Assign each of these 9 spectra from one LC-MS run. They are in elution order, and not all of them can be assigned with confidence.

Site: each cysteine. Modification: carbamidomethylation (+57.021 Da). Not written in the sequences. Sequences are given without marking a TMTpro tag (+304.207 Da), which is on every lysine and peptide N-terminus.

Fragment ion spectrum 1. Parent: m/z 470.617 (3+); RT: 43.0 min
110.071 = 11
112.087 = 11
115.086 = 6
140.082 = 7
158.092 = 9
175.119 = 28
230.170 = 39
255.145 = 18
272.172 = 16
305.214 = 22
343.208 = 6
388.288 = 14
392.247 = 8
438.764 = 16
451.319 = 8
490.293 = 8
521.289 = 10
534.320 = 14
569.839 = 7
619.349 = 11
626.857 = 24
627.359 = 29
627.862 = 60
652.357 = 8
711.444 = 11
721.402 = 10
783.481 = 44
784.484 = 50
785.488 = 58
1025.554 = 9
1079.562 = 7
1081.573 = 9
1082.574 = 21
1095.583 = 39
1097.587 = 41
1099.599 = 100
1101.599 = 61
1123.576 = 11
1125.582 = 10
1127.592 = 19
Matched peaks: y1 = 175.119 | y2 = 272.172 | y3 = 343.208 | b1 = 392.247 | b2 = 521.289 | b4^2 = 534.320 | b5^2 = 569.839 | y1-NH3 = 158.092 | y2-NH3 = 255.145 | immonium R-NH3 = 112.087 | cleaved tag = 305.214
Proposed peptide: SENKAPR (high)
Bond coverage: 5 of 6; Order taken from the database: N3-K4

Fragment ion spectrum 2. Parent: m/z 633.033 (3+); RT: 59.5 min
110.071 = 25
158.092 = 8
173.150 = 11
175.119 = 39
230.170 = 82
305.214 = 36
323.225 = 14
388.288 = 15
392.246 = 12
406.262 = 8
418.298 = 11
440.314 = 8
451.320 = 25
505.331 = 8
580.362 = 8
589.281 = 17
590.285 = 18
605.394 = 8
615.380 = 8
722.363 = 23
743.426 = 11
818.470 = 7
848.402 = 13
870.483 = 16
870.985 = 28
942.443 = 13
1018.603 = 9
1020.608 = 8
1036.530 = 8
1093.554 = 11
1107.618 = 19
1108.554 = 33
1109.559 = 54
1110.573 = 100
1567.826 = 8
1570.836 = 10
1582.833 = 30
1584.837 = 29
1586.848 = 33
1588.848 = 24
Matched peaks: y1 = 451.320 | y2 = 580.362 | y3 = 743.426 | b1 = 392.246 | b4 = 722.363 | cleaved tag = 305.214
Proposed peptide: SSQDKYEK (high)
Bond coverage: 5 of 7; Order taken from the database: S2-D4

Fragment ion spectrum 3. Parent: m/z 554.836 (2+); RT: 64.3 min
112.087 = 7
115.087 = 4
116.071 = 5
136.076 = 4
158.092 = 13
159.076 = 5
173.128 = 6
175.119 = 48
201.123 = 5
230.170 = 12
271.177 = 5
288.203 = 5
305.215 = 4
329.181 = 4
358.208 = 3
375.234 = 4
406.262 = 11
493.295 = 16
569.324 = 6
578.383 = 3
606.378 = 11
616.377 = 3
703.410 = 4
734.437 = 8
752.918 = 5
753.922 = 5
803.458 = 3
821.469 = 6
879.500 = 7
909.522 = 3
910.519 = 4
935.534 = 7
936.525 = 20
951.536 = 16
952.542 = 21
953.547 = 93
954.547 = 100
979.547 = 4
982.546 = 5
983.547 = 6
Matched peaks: y1 = 175.119 | y2 = 288.203 | y3 = 375.234 | y5 = 616.377 | y6 = 703.410 | b1 = 406.262 | b2 = 493.295 | b3 = 606.378 | b4 = 734.437 | b5 = 821.469 | y1-NH3 = 158.092 | y2-NH3 = 271.177 | y3-NH3 = 358.208 | b5-H2O = 803.458 | a3 = 578.383 | internal SIQ = 329.181 | immonium R-NH3 = 112.087 | cleaved tag = 305.215
Proposed peptide: TSIQSLR (high); alternatively TSLQSIR (very low)
Mass alone cannot separate the I and L versions.
Bond coverage: 6 of 6; Order taken from the database: none

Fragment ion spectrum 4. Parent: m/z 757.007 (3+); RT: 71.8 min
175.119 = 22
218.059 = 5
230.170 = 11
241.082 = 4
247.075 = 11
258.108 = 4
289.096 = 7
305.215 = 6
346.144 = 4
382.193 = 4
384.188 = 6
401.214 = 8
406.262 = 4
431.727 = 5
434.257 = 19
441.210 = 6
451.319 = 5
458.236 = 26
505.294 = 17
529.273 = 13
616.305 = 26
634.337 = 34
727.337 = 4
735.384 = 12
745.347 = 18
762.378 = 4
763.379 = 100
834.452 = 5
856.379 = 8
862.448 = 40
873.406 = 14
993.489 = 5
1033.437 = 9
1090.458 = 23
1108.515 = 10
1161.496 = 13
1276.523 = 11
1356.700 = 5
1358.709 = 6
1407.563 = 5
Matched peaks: y1 = 175.119 | y3 = 401.214 | y4 = 458.236 | y5 = 529.273 | y6 = 616.305 | y7 = 745.347 | y8 = 873.406 | y9 = 1033.437 | y10 = 1090.458 | y11 = 1161.496 | y12 = 1276.523 | y13 = 1407.563 | b1 = 434.257 | b2 = 505.294 | b3 = 634.337 | b4 = 763.379 | b5 = 862.448 | b6 = 993.489 | b7 = 1108.515 | y3-NH3 = 384.188 | y4-NH3 = 441.210 | y7-H2O = 727.337 | y8-NH3 = 856.379 | a1 = 406.262 | a4 = 735.384 | a5 = 834.452 | internal GC = 218.059 | internal MD = 247.075 | internal QE = 258.108 | internal CQ = 289.096 | internal VMD = 346.144 | cleaved tag = 305.215
Proposed peptide: EAEEVMDAGCQESAGPER (very high)
Bond coverage: 16 of 17; Order taken from the database: P16-E17

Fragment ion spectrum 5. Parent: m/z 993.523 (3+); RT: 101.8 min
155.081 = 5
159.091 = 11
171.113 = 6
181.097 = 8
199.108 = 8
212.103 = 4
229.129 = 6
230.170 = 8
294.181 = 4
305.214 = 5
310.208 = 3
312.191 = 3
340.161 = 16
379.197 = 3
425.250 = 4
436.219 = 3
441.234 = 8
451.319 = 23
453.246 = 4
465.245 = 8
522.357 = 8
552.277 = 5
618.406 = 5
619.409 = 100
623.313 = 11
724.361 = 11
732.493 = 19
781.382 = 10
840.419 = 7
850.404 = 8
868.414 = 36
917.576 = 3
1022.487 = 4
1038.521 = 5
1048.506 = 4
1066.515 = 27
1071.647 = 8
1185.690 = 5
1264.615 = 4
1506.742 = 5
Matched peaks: y1 = 451.319 | y2 = 522.357 | y3 = 619.409 | y3^2 = 310.208 | y4 = 732.493 | y6 = 917.576 | y8 = 1071.647 | y10 = 1185.690 | b1 = 465.245 | b2 = 552.277 | b3 = 623.313 | b4 = 724.361 | b5 = 781.382 | b6 = 868.414 | b8 = 1066.515 | b10 = 1264.615 | b12 = 1506.742 | b6-H2O = 850.404 | b8-H2O = 1048.506 | a6 = 840.419 | a8 = 1038.521 | internal GP = 155.081 | internal PT-CO = 171.113 | internal PT-H2O = 181.097 | internal PT = 199.108 | internal GGP = 212.103 | internal PTL-H2O = 294.181 | internal PTL = 312.191 | internal PGGQ = 340.161 | internal PTLE = 441.234 | internal PGGQL = 453.246 | immonium W = 159.091 | cleaved tag = 305.214
Proposed peptide: CSATGSPTPTLEWTGGPGGQLPAK (very high)
Bond coverage: 16 of 23; Order taken from the database: P7-T8, P9-T10, L11-E12, W13-T14, P17-G18, G19-Q20

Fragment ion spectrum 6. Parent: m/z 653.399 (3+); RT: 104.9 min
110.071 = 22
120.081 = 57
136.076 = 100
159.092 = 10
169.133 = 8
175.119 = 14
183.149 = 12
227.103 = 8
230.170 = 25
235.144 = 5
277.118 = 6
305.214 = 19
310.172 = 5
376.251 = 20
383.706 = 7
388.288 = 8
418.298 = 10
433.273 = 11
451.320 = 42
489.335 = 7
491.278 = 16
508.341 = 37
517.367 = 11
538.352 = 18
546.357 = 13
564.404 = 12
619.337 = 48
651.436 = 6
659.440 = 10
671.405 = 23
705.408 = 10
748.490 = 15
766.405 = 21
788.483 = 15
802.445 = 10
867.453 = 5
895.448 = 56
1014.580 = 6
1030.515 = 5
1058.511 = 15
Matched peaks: y1 = 451.320 | y2 = 538.352 | y3 = 651.436 | y4 = 748.490 | b1 = 433.273 | b2 = 546.357 | b3 = 659.440 | b4 = 788.483 | b6 = 1014.580 | cleaved tag = 305.214
Proposed peptide: QLLEPEPVPLSK (very high)
Bond coverage: 9 of 11; Order taken from the database: P5-E6, P7-V8
Another precursor seems to contribute: ADQFEYVMYGK/3 at m/z 653.68, with b2 = 491.278 | y2 = 508.341 | b3 = 619.337 | y3 = 671.405 | b4 = 766.405 | y4 = 802.445 | b5 = 895.448 | b6 = 1058.511

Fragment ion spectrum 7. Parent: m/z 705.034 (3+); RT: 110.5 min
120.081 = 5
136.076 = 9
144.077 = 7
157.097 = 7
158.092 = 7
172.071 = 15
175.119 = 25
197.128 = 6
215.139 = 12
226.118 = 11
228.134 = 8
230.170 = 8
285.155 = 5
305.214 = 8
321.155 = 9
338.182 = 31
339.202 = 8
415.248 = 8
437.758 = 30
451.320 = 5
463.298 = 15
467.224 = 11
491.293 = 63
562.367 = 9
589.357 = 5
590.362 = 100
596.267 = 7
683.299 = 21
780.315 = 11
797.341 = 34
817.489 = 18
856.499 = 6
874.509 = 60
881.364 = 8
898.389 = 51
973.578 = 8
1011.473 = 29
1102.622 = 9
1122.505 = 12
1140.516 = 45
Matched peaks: y1 = 175.119 | y2 = 338.182 | y3 = 467.224 | y4 = 596.267 | y5 = 683.299 | y6 = 797.341 | y7 = 898.389 | y8 = 1011.473 | y9 = 1140.516 | b1 = 491.293 | b2 = 590.362 | b4 = 817.489 | b5 = 874.509 | b6 = 973.578 | b7 = 1102.622 | y1-NH3 = 158.092 | y2-NH3 = 321.155 | y6-NH3 = 780.315 | y7-NH3 = 881.364 | y9-H2O = 1122.505 | b5-H2O = 856.499 | a1 = 463.298 | a2 = 562.367 | internal NG-CO = 144.077 | internal GV = 157.097 | internal NG = 172.071 | internal LT-H2O = 197.128 | internal LT = 215.139 | internal LN = 228.134 | internal LNG = 285.155 | immonium Y = 136.076 | cleaved tag = 305.214
Proposed peptide: WVLNGVELTNSEEYR (very high)
Bond coverage: 13 of 14; Order taken from the database: L3-N4

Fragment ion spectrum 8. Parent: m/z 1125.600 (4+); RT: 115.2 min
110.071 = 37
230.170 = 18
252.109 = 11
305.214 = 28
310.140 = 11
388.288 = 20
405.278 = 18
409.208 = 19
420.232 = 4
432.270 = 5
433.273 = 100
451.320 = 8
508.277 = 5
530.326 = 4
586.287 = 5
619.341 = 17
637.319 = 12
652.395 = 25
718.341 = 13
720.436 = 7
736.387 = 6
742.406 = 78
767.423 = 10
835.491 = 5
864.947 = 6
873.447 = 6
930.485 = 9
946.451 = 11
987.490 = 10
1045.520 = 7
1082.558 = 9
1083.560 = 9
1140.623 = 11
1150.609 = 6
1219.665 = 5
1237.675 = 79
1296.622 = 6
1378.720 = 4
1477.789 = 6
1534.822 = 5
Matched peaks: y1 = 451.320 | y4 = 652.395 | y5 = 767.423 | y6 = 930.485 | y8 = 1140.623 | y9 = 1237.675 | y9^2 = 619.341 | y10^2 = 835.491 | b1 = 433.273 | b2 = 530.326 | b4 = 742.406 | b8 = 1150.609 | b10 = 1378.720 | b11 = 1477.789 | b13^2 = 864.947 | y9-H2O = 1219.665 | a1 = 405.278 | internal HN = 252.109 | internal PPD = 310.140 | internal DPPV = 409.208 | internal PPVDV = 508.277 | internal PPLYD = 586.287 | internal PPVDVE = 637.319 | internal TWK = 720.436 | immonium H = 110.071 | cleaved tag = 305.214
Proposed peptide: QPPDPPVDVEVHNPTAEAMTITWKPPLYDGGSK (high)
Bond coverage: 14 of 32; Order taken from the database: P3-D4, P5-D8, V9-E10, H12-N13, P14-W23, P26-L27, G30-S32

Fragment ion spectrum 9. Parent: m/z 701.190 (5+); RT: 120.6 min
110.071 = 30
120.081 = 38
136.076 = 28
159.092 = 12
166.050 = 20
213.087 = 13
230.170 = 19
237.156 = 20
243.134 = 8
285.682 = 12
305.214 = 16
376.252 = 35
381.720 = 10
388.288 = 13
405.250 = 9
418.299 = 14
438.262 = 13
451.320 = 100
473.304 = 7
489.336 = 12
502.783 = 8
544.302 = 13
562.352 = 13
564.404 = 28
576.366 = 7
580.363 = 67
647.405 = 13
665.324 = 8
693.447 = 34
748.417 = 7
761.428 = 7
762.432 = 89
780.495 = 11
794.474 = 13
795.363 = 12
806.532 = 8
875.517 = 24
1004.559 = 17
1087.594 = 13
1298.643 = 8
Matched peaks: y11^2 = 794.474 | b1 = 376.252 | b2 = 473.304 | b5 = 780.495 | immonium Y = 136.076 | cleaved tag = 305.214
Proposed peptide: APPPLPPVYSMETETPTAEDIQLLKR (low)

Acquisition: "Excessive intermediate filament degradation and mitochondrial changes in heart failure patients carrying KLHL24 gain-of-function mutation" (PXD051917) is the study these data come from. The biological source of the sample is Homo sapiens. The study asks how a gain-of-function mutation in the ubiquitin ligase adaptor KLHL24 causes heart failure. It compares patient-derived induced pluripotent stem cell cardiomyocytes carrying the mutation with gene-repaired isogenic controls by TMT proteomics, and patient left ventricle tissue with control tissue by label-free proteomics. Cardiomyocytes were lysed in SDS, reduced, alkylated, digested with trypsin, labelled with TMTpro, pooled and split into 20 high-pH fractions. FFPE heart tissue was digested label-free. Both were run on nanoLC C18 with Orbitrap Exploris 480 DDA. Enzyme: trypsin. Fragmentation was carried out by HCD, with Orbitrap Exploris 480 as the instrument.